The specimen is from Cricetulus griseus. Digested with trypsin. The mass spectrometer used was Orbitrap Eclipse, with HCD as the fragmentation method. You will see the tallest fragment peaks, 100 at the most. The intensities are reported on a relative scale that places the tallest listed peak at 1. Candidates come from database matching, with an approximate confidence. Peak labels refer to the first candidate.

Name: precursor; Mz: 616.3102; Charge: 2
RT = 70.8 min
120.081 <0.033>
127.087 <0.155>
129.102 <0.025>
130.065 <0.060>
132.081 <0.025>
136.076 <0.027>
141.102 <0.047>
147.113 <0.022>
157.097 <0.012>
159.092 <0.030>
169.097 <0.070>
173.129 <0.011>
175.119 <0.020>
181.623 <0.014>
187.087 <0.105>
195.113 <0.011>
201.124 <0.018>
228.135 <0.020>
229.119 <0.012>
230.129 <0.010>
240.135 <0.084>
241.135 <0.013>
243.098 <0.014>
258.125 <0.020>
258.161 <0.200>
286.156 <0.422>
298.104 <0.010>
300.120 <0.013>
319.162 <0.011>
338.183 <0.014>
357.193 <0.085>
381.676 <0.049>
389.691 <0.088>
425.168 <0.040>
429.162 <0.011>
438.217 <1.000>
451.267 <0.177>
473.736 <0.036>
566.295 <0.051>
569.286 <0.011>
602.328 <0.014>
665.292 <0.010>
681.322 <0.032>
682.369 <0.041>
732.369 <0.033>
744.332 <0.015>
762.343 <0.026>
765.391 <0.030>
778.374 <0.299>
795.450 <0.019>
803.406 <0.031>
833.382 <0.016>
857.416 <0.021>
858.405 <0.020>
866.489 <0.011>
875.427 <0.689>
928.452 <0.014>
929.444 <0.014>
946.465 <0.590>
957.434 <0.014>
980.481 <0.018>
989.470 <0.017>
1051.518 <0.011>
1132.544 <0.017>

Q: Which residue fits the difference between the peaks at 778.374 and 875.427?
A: With a residue mass of 97.053, proline (P) matches the gap of 97.053.

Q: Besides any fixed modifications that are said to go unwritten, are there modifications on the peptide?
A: No.

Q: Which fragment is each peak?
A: y3 +YRL 451.267; y4 +D 566.295; y5 +D 681.322; y6 +P 778.374; y6 2+ 389.691; y7 +P 875.427; y7 2+ 438.217; y8 +A 946.465; y8 2+ 473.736; y9 +W 1132.544; b2 +VW 286.156; b3 +A 357.193; y7-H2O 857.416; y7-NH3 858.405; y8-H2O 928.452; y8-NH3 929.444; a2 258.161; int. AP-CO 141.102; int. AP 169.097; int. PP 195.113; int. WA-CO 230.129; int. WA 258.125; int. PPDD 425.168; int. PPDDYR 744.332; immonium Y 136.076; immonium W 159.092

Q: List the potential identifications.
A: VWAPPDDYRL, probability 0.99
Further peaks fit a co-eluting peptide: REPWLLASQYQDAIR (3+, m/z 615.99): y1 175.119; b4 569.286; y5 602.328; b5 682.369; y6 765.391; b6 795.450; b7 866.489; y8 980.481; y9 1051.518